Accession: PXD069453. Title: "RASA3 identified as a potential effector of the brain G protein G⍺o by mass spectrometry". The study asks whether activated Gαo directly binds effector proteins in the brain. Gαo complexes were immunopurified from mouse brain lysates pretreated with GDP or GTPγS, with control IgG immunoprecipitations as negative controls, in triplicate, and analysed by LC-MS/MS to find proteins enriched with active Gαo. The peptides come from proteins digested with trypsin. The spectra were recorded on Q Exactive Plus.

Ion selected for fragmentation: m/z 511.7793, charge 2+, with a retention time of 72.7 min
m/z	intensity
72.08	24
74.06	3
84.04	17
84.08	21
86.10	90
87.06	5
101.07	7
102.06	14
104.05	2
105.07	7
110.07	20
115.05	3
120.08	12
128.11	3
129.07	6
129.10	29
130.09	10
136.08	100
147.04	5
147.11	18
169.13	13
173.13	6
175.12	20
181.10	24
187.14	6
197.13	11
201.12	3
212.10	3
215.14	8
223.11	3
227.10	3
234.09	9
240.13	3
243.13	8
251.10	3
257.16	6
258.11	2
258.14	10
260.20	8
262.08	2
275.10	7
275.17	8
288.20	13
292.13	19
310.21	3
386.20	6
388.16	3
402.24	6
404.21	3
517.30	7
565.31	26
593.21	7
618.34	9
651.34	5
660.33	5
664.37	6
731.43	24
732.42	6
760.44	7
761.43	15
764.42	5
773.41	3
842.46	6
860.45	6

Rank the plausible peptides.
YQLTLEQK (0.99)

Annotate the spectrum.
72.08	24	?
74.06	3	immonium T
84.04	17	immonium E-H2O
84.08	21	immonium K-NH3
86.10	90	immonium L/I
87.06	5	?
101.07	7	immonium Q
102.06	14	immonium E
104.05	2	?
105.07	7	?
110.07	20	?
115.05	3	?
120.08	12	?
128.11	3	?
129.07	6	?
129.10	29	y1-H2O
130.09	10	y1-NH3
136.08	100	immonium Y
147.04	5	?
147.11	18	y1
169.13	13	?
173.13	6	?
175.12	20	?
181.10	24	?
187.14	6	int LT-CO
197.13	11	int LT-H2O
201.12	3	?
212.10	3	?
215.14	8	int LT
223.11	3	?
227.10	3	?
234.09	9	?
240.13	3	?
243.13	8	int LE
251.10	3	?
257.16	6	y2-H2O
258.11	2	int EQ
258.14	10	y2-NH3
260.20	8	?
262.08	2	?
275.10	7	b2-NH3
275.17	8	y2
288.20	13	?
292.13	19	b2
310.21	3	?
386.20	6	y3-H2O
388.16	3	?
402.24	6	?
404.21	3	y3
517.30	7	y4
565.31	26	?
593.21	7	?
618.34	9	y5
651.34	5	?
660.33	5	?
664.37	6	?
731.43	24	y6
732.42	6	?
760.44	7	?
761.43	15	?
764.42	5	?
773.41	3	?
842.46	6	y7-NH3
860.45	6	?

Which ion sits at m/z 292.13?
The ion b2 accounts for m/z 292.13: the first 2 residues (YQ), charge 1+.

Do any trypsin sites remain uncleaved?
None.

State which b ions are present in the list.
b2.

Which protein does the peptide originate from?
RUN domain-containing protein 3B (Rundc3b, Q6PDC0), residues 260 to 267.